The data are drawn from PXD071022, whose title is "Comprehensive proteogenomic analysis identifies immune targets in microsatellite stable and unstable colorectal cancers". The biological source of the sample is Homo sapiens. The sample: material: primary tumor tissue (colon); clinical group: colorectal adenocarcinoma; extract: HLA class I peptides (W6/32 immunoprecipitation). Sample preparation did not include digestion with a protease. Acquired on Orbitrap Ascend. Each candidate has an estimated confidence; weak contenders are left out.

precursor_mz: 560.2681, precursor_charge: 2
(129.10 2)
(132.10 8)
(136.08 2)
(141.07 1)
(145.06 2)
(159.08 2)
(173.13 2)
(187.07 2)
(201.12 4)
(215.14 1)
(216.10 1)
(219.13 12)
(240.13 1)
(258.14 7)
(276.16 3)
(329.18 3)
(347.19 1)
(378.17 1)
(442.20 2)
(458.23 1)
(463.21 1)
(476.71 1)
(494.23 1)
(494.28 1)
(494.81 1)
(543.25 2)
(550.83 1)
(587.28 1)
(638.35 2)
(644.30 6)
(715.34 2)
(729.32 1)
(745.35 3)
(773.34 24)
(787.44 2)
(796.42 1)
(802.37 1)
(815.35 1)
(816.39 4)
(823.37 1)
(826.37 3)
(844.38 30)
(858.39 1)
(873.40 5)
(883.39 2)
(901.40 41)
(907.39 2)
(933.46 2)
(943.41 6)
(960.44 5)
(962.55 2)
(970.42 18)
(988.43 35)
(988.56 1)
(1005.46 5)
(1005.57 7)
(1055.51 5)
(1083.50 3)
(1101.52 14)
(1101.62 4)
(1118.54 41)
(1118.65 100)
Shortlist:
* GEERATEAGSL, probability 0.99
Elemental formula: C44H74N14O20
Precursor error: +1.1 ppm
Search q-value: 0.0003
Neutral mass: 1118.522 Da
Fragment annotation: b9+ = 901.40, b10+ = 988.43, b8+ = 844.38, b7+ = 773.34, b10-H2O+ = 970.42, y2+ = 219.13, y1+ = 132.10, y3-H2O+ = 258.14, b6+ = 644.30, a10+ = 960.44, a9+ = 873.40, y2-H2O+ = 201.12, a8+ = 816.39, y4-H2O+ = 329.18, y3+ = 276.16, b8-H2O+ = 826.37, a7+ = 745.35, int(GS) = 145.06, a2+ = 159.08, b9-H2O++ = 442.20, b2+ = 187.07, b9-H2O+ = 883.39, b5+ = 543.25, y9+ = 933.46, int(AGS) = 216.10, y5-H2O+ = 458.23, b7-H2O++ = 378.17, y4+ = 347.19